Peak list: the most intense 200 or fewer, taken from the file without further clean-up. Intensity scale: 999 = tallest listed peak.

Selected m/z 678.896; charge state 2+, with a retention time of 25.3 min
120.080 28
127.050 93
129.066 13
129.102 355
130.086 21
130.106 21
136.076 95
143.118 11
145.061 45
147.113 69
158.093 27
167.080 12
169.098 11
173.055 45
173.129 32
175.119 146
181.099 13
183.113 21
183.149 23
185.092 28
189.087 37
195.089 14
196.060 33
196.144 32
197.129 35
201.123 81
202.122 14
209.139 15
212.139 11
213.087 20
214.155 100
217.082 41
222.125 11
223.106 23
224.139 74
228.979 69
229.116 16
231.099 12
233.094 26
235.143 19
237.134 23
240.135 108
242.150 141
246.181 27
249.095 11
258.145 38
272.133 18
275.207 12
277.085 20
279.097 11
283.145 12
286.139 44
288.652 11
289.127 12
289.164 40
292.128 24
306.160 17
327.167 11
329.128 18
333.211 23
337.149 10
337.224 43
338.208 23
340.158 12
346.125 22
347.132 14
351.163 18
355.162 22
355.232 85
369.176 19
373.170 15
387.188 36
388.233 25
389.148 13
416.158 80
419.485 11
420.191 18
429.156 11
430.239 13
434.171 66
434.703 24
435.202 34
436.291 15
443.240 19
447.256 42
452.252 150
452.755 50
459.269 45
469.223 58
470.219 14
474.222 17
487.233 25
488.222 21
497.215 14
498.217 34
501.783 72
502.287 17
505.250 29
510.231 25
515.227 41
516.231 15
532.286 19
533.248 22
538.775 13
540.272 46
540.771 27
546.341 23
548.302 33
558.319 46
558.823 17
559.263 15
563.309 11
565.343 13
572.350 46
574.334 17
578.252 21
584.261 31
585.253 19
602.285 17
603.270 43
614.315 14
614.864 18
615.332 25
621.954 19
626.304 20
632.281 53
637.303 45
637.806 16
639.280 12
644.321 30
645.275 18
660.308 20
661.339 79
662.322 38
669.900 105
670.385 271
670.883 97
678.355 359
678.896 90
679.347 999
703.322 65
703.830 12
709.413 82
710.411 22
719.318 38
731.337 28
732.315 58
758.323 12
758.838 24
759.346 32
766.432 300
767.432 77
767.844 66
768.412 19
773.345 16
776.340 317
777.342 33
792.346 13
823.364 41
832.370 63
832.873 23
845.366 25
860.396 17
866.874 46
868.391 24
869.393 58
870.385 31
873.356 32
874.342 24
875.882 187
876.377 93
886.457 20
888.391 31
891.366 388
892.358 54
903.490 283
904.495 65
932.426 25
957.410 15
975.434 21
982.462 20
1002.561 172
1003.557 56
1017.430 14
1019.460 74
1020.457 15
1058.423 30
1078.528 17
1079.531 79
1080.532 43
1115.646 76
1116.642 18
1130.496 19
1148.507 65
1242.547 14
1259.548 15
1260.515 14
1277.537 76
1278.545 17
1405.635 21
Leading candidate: QLIVHGHIAVGGR, high, 99%
Mods: none; Share of listed intensity explained: 29%; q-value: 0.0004; Stretches of unproven order: none
Peaks accounted for: y_1-NH3 at 158.093 | y_1 at 175.119 | a_2 at 214.155 | b_2-H2O at 224.139 | b_2 at 242.150 | y_3-NH3 at 272.133 | y_3 at 289.164 | b_3-H2O at 337.224 | b_3-NH3 at 338.208 | b_3 at 355.232 | y_4 at 388.233 | b_4-H2O at 436.291 | y_9²⁺ at 452.252 | y_9²⁺ isotope at 452.755 | y_5 at 459.269 | y_10²⁺ at 501.783 | y_10²⁺ isotope at 502.287 | y_11²⁺ at 558.319 | y_11²⁺ isotope at 558.823 | y_6 at 572.350 | b_5-NH3 at 574.334 | y_12²⁺ at 614.864 | parent-H2O²⁺ at 669.900 | parent-NH3²⁺ at 670.385 | parent-NH3²⁺ isotope at 670.883 | parent²⁺ at 678.896 | y_7 at 709.413 | y_7 isotope at 710.411 | y_8 at 766.432 | y_8 isotope at 767.432 | b_7-NH3 at 768.412 | y_9-NH3 at 886.457 | y_9 at 903.490 | y_9 isotope at 904.495 | y_10 at 1002.561 | y_10 isotope at 1003.557 | y_11 at 1115.646 | y_11 isotope at 1116.642

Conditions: Recorded for this sample: organism: Metallosphaera javensis and Candidatus Micrarchaeota ARM-1; material: whole cells; treatment: co-culture with symbiont ARM-1. Proteins were digested with trypsin. Tandem mass spectra were obtained on Orbitrap Exploris 480 by means of HCD fragmentation.